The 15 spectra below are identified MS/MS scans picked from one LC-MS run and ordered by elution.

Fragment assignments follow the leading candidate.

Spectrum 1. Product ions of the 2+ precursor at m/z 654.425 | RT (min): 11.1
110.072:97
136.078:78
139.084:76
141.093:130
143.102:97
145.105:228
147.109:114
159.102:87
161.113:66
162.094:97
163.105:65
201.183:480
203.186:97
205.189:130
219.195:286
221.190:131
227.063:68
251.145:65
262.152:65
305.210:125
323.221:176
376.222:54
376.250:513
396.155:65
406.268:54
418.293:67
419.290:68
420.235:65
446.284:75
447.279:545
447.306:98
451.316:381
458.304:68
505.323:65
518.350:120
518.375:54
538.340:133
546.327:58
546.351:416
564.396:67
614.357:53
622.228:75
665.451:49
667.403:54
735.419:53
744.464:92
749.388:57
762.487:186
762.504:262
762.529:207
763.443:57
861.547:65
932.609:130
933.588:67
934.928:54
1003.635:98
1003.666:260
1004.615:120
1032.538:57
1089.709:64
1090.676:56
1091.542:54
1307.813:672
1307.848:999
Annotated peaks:
* 305.210 = whole tag
* 376.250 = b1
* 419.290 = a2
* 447.279 = b2
* 451.316 = y1
* 458.304 = y6-NH3^2
* 518.350 = a3
* 546.351 = b3
* 564.396 = y2
* 665.451 = y3
* 744.464 = b5
* 762.504 = y4
* 932.609 = y6
* 1307.848 = precursor
Interpretation: (itraq8)-AAVPTIK(itraq8), 95%
Elemental formula: C46[13C]14H106N14[15N]2O15; Calculated mass: 1306.8434 Da; Share of listed intensity explained: 40%

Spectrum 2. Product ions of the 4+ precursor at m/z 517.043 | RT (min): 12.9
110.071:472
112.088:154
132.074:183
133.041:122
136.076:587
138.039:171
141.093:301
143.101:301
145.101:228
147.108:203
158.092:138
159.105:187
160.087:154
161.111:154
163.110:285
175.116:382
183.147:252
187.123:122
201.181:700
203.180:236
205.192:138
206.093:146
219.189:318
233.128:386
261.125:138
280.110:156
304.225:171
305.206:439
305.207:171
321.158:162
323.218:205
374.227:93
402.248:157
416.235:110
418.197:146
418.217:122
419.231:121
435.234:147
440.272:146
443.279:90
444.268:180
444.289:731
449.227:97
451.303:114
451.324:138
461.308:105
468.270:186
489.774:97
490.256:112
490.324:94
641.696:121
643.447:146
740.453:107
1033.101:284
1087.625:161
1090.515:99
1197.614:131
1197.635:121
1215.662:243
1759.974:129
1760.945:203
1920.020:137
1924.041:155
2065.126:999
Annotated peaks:
* 133.041 = immonium C(cam)
* 136.076 = immonium Y
* 158.092 = y1-NH3
* 175.116 = y1
* 305.207 = whole tag
* 321.158 = y2-NH3
* 416.235 = b4^2
* 418.217 = y3-NH3
* 435.234 = y3
* 461.308 = b1
* 489.774 = b5^2
* 643.447 = a3
* 1087.625 = y6
Interpretation: (itraq8)-RPLC(cam)FYGK(itraq8)PYR, 90%
Elemental formula: C82[13C]14H149N25[15N]2O21S; Calculated mass: 2064.1552 Da; Share of listed intensity explained: 18%

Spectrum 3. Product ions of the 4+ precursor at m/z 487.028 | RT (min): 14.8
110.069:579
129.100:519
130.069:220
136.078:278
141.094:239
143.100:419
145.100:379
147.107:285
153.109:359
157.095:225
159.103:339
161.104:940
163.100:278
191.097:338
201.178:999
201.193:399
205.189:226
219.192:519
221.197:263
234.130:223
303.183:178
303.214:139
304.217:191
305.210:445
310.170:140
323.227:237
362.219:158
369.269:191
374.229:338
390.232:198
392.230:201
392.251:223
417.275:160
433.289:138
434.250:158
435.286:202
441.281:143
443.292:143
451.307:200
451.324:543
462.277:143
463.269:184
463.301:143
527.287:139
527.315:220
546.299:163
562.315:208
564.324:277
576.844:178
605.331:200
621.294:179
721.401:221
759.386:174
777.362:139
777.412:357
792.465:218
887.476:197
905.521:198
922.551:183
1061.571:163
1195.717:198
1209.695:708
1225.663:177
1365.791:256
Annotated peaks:
* 304.217 = y2^2
* 390.232 = y7^3
* 392.251 = b1
* 435.286 = a2
* 451.324 = y1
* 564.324 = b3
* 792.465 = y4-NH3
* 905.521 = y5-NH3
* 922.551 = y5
* 1225.663 = y8
Interpretation: (itraq8)-SATGVGVM(ox)LSDRK(itraq8), 90%
Elemental formula: C68[13C]14H145N23[15N]2O26S; Calculated mass: 1944.0924 Da; Share of listed intensity explained: 14%

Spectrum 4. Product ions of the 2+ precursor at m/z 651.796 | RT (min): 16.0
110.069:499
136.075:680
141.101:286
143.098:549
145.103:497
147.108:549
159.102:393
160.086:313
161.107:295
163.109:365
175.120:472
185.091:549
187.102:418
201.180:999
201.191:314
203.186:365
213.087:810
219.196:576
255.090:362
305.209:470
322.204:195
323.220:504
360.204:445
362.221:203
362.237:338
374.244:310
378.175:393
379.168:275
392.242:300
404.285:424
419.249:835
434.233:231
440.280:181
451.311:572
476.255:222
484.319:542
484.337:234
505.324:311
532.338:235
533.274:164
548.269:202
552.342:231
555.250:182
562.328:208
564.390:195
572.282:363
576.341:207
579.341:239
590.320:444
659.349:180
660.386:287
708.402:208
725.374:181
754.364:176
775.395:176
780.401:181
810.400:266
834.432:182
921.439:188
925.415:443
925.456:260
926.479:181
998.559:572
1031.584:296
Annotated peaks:
* 136.075 = immonium Y
* 305.209 = whole tag
* 362.237 = b1
* 419.249 = b2
* 590.320 = b5
* 810.400 = b7
* 925.415 = b8
Interpretation: (itraq8)-GGGGGYGDPDF, 90%
Elemental formula: C50[13C]7H79N14[15N]O20; Calculated mass: 1301.5831 Da; Share of listed intensity explained: 15%; Source protein: RRM domain-containing protein (Ahy_A04g021461, A0A445DKG9); Location: 141-151; Organism: Arachis hypogaea

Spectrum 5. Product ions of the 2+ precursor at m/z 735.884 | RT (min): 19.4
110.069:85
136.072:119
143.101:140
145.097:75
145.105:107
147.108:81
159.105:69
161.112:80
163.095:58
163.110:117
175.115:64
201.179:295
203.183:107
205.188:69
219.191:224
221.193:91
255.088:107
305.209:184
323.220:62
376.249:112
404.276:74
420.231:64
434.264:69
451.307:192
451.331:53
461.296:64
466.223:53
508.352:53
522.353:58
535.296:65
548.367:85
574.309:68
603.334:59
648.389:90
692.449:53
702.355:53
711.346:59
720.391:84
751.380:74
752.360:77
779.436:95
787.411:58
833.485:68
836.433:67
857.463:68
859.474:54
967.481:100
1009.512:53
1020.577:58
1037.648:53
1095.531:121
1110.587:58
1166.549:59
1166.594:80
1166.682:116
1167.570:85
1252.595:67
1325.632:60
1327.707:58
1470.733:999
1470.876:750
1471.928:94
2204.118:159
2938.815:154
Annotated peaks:
* 376.249 = b1
* 574.309 = b3-NH3
* 720.391 = b4
* 751.380 = y5
* 833.485 = b5
* 967.481 = y7
* 1095.531 = y8
* 1110.587 = b7
Interpretation: (itraq8)-AQSELYNWR, 90%
Elemental formula: C59[13C]7H99N18[15N]O19; Calculated mass: 1469.7570 Da; Share of listed intensity explained: 10%; Source protein: Phosphoserine aminotransferase (Ahy_Scaffold1g107191, A0A444WUY4); Location: 84-92; Organism: Arachis hypogaea

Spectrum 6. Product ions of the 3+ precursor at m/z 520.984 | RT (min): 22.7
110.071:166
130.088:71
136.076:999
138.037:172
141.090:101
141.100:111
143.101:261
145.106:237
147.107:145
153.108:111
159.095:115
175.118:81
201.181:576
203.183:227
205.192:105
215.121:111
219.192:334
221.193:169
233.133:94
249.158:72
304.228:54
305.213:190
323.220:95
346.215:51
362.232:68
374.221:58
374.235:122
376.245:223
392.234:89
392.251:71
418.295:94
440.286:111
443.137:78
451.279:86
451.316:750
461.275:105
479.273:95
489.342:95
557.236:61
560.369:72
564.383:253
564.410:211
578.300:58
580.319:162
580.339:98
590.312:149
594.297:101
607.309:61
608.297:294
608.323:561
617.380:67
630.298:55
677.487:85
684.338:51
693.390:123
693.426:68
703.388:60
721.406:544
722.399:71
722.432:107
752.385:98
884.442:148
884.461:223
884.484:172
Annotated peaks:
* 136.076 = immonium Y
* 305.213 = whole tag
* 392.251 = b1
* 451.279 = a2
* 451.316 = y1
* 461.275 = b2-H2O
* 479.273 = b2
* 564.410 = y2
* 580.319 = a3
* 590.312 = b3-H2O
* 608.323 = b3
* 677.487 = y3
* 703.388 = b4-H2O
* 721.406 = b4
* 884.461 = b5
Interpretation: (itraq8)-SSELYILK(itraq8), 99%
Elemental formula: C58[13C]14H121N15[15N]2O20; Calculated mass: 1559.9384 Da; Share of listed intensity explained: 40%

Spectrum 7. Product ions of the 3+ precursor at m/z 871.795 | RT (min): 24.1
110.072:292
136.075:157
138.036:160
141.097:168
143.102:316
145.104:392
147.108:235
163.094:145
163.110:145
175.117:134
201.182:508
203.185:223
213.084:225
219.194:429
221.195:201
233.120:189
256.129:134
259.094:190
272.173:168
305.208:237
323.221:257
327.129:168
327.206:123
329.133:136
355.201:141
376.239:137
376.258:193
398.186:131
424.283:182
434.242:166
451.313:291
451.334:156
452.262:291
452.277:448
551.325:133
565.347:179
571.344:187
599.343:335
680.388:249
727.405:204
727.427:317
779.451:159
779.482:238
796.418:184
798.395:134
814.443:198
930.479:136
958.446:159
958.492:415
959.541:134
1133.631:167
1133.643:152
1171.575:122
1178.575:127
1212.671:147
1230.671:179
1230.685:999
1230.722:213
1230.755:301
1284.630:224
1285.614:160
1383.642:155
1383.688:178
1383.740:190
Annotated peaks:
* 256.129 = int(PGT)
* 327.129 = int(PDN)
* 424.283 = a1
* 451.313 = y1
* 452.277 = b1
* 571.344 = a2
* 599.343 = b2
* 680.388 = y3
* 727.405 = b3
* 779.451 = y4
* 796.418 = b4-H2O
* 814.443 = b4
* 958.492 = b6
* 1133.643 = y8
* 1212.671 = y9-H2O
* 1230.685 = y9
* 1284.630 = b9
* 1383.688 = b10
Interpretation: (itraq8)-FFQSGSPDNVPPGTVVDNK(itraq8), 99%
Elemental formula: C103[13C]14H181N29[15N]2O36; Calculated mass: 2612.3696 Da; Share of listed intensity explained: 34%

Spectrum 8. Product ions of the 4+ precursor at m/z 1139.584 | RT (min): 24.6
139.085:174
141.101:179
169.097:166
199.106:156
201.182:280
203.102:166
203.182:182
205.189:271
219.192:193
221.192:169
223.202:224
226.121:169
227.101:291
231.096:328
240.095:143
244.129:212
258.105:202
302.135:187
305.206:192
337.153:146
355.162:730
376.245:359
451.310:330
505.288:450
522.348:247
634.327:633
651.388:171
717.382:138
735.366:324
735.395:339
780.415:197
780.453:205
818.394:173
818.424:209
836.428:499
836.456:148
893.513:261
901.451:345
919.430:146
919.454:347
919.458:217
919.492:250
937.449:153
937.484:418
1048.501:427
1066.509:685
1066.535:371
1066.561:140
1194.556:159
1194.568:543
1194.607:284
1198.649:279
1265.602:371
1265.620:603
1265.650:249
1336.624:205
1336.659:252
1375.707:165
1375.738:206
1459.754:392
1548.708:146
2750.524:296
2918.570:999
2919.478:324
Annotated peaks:
* 141.101 = int(AP-CO)
* 169.097 = int(AP)
* 199.106 = int(PE-CO)
* 203.102 = int(TT)
* 227.101 = int(PE)
* 231.096 = int(ET)
* 240.095 = int(EQ-H2O)
* 244.129 = int(AAT)
* 258.105 = int(EQ)
* 376.245 = b1
* 451.310 = y1
* 505.288 = b2
* 522.348 = y2
* 634.327 = b3
* 651.388 = y3
* 717.382 = b4-H2O
* 735.395 = b4
* 780.453 = y4
* 818.424 = b5-H2O
* 836.428 = b5
* 893.513 = y5
* 919.458 = b6-H2O
* 937.484 = b6
* 1048.501 = b7-H2O
* 1066.509 = b7
* 1194.568 = b8
* 1198.649 = y16^2
* 1265.620 = b9
* 1336.659 = b10
* 1375.738 = y19^2
* 1459.754 = y21^2
* 1548.708 = b12-H2O
* 2918.570 = y21
Interpretation: (itraq8)-AEETTTEQAATEAPAPEQPATEEAK(itraq8)EETIIEEAK(itraq8), 99%
Elemental formula: C173[13C]21H316N47[15N]3O74; Calculated mass: 4554.3117 Da; Share of listed intensity explained: 59%

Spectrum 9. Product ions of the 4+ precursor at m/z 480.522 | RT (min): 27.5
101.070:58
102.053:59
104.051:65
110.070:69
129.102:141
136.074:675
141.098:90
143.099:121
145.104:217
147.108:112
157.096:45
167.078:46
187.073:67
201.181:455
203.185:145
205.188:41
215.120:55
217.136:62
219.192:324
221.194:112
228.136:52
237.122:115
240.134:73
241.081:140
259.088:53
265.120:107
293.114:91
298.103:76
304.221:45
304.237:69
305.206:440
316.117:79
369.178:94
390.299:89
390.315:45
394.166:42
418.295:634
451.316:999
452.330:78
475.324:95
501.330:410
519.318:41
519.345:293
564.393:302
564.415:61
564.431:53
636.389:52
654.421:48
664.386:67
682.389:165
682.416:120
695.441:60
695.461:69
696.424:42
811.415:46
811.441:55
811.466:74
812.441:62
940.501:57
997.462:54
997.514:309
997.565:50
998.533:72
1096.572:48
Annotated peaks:
* 101.070 = immonium Q
* 102.053 = immonium E
* 104.051 = immonium M
* 129.102 = int(GV-CO)
* 136.074 = immonium Y
* 157.096 = int(GV)
* 187.073 = int(EG)
* 237.122 = int(TY-CO)
* 265.120 = int(TY)
* 293.114 = int(YE)
* 390.299 = a1
* 418.295 = b1
* 451.316 = y1
* 501.330 = b2-H2O
* 519.345 = b2
* 564.393 = y2
* 654.421 = a3
* 664.386 = b3-H2O
* 682.416 = b3
* 695.441 = y3
* 811.441 = b4
* 940.501 = b5
* 997.514 = b6
* 1096.572 = b7
Interpretation: (itraq8)-LTYEEGVQMLK(itraq8), 99%
Elemental formula: C72[13C]14H143N19[15N]2O25S; Calculated mass: 1918.0695 Da; Share of listed intensity explained: 55%

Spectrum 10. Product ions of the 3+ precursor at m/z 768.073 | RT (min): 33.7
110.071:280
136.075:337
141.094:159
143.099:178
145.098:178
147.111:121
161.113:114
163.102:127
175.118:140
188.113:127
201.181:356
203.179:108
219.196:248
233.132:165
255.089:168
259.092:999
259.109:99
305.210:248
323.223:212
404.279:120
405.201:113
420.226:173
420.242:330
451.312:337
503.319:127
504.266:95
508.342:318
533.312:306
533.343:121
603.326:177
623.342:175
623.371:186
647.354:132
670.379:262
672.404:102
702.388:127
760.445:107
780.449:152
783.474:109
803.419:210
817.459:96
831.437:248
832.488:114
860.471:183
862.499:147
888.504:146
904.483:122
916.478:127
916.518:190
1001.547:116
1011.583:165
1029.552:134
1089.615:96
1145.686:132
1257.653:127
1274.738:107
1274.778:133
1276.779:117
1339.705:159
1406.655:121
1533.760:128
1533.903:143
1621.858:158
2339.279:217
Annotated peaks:
* 110.071 = immonium H
* 175.118 = y1
* 420.242 = b1
* 603.326 = y5
* 670.379 = b3
* 702.388 = y6
* 783.474 = b4
* 831.437 = y7
* 1011.583 = b6
* 1257.653 = b8
* 1406.655 = y12
Interpretation: (itraq8)-DIHIIDMDTIEVSNLNR, 99%
Elemental formula: C91[13C]7H164N27[15N]O33S; Calculated mass: 2301.1942 Da; Share of listed intensity explained: 18%

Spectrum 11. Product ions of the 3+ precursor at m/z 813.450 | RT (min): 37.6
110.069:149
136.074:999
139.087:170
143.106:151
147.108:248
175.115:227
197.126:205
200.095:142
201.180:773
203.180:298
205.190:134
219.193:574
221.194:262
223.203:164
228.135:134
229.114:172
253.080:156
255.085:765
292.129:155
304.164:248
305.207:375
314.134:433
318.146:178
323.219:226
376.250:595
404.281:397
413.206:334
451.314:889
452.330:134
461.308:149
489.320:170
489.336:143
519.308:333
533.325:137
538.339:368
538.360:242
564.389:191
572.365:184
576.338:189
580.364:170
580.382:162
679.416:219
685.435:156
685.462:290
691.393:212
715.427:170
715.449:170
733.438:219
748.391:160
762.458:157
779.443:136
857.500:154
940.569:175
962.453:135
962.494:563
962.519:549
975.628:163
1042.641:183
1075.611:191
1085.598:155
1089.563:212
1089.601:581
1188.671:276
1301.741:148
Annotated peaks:
* 376.250 = b1
* 451.314 = y1
* 489.336 = b2
* 538.360 = y2
* 691.393 = b4
* 762.458 = y4-NH3
* 962.519 = b7
* 975.628 = y6
* 1075.611 = b8
* 1188.671 = b9
Interpretation: (itraq8)-AISDGVDILDC(cam)PVQLSK(itraq8), 99%
Elemental formula: C92[13C]14H180N26[15N]2O34S; Calculated mass: 2437.3348 Da; Share of listed intensity explained: 20%

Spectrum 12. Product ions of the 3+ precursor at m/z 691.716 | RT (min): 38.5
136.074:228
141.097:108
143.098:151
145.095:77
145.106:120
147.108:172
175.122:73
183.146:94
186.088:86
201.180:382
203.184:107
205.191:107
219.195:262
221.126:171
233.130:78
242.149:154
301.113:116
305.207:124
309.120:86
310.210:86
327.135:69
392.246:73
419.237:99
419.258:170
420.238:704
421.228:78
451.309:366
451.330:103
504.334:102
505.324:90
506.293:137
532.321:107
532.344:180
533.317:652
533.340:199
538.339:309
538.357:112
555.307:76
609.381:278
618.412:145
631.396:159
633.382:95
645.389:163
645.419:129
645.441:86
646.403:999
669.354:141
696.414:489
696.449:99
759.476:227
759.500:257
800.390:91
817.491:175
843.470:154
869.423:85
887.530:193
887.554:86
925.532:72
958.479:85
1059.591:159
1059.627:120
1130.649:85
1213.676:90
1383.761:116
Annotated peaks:
* 136.074 = immonium Y
* 175.122 = y1
* 392.246 = b1
* 506.293 = b2
* 631.396 = y5
* 669.354 = b3
* 800.390 = b4
* 817.491 = y7
* 869.423 = b5-H2O
* 958.479 = b6
Interpretation: (itraq8)-SNYMSAGQISVPIVFR, 90%
Elemental formula: C86[13C]7H149N24[15N]O26S; Calculated mass: 2072.1032 Da; Share of listed intensity explained: 11%

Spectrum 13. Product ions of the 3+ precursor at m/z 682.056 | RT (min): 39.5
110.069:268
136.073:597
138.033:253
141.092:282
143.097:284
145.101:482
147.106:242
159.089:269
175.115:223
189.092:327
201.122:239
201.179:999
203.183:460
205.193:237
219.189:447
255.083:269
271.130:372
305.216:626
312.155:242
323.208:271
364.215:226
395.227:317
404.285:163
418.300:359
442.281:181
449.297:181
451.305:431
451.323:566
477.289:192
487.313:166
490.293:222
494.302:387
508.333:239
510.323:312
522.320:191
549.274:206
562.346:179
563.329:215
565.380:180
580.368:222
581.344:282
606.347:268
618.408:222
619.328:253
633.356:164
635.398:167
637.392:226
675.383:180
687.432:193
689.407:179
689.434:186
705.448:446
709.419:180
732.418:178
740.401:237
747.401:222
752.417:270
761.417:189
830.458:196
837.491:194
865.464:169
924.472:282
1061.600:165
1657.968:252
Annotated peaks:
* 305.216 = whole tag
* 418.300 = b1
* 451.323 = y1
* 487.313 = b2-H2O
* 508.333 = y2
* 618.408 = b3
* 687.432 = b4-H2O
* 705.448 = b4
* 761.417 = y12-H2O^2
Interpretation: (itraq8)-LSLSPGSFLAMQGK(itraq8), 90%
Elemental formula: C78[13C]14H154N22[15N]2O25S; Calculated mass: 2043.1648 Da; Share of listed intensity explained: 17%

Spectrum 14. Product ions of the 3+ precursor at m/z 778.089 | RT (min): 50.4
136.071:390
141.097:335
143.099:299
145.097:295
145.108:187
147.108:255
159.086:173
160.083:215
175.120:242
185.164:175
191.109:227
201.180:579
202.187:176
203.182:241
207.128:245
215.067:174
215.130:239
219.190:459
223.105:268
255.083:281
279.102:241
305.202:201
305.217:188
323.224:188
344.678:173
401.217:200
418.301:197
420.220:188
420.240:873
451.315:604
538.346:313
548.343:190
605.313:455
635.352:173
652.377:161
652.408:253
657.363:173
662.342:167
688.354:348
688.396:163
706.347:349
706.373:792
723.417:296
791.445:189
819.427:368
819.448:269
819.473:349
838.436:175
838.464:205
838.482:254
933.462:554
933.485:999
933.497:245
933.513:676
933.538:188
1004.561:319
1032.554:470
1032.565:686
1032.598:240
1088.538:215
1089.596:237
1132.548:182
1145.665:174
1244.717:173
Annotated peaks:
* 418.301 = b1
* 451.315 = y1
* 538.346 = y2
* 635.352 = b3
* 706.373 = b4
* 819.473 = b5
* 1032.565 = b8
* 1089.596 = b9
Interpretation: (itraq8)-LC(cam)GALAAAGM(ox)IASWTSK(itraq8), 98%
Elemental formula: C88[13C]14H170N26[15N]2O29S2; Calculated mass: 2331.2540 Da; Share of listed intensity explained: 17%; Source protein: Phthiocerol/phthiodiolone dimycocerosyl transferase C-terminal domain-containing protein (Ahy_A02g005635, A0A445E7G4); Location: 259-275; Organism: Arachis hypogaea

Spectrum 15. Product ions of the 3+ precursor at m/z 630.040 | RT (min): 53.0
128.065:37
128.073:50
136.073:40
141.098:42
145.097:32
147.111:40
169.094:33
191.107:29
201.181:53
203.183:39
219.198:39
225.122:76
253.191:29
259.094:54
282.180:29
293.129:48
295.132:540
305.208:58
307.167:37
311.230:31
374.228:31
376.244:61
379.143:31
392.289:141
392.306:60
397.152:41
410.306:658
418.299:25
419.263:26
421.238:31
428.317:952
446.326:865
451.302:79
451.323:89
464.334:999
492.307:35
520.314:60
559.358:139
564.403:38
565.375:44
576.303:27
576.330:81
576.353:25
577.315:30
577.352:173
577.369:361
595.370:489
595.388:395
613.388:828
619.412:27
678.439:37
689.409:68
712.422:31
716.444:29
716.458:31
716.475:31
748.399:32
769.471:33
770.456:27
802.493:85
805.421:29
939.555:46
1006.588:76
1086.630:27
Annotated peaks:
* 376.244 = b1
* 451.323 = y1
* 576.330 = b3
* 689.409 = b4
* 712.422 = y3
* 802.493 = b5
* 939.555 = y6
* 1006.588 = b7
* 1086.630 = y7
Interpretation: (itraq8)-AAEILFGLGFNK(itraq8), 90%
Elemental formula: C75[13C]14H142N20[15N]2O22; Calculated mass: 1887.1079 Da; Share of listed intensity explained: 6%; Source protein: ABC transporter domain-containing protein (Ahy_A08g039361, A0A445BWK1); Location: 195-206; Organism: Arachis hypogaea

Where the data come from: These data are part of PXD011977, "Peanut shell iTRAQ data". Species: Arachis hypogaea. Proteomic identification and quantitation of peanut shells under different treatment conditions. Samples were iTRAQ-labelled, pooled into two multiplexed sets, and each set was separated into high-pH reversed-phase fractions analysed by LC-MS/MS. Experimental condition: run type: fraction series; material: shell; extract: high-pH reversed-phase peptide fraction; itraq channels: mixed treatment conditions. The sample was digested using trypsin. Mass spectrometer used: TripleTOF 5600.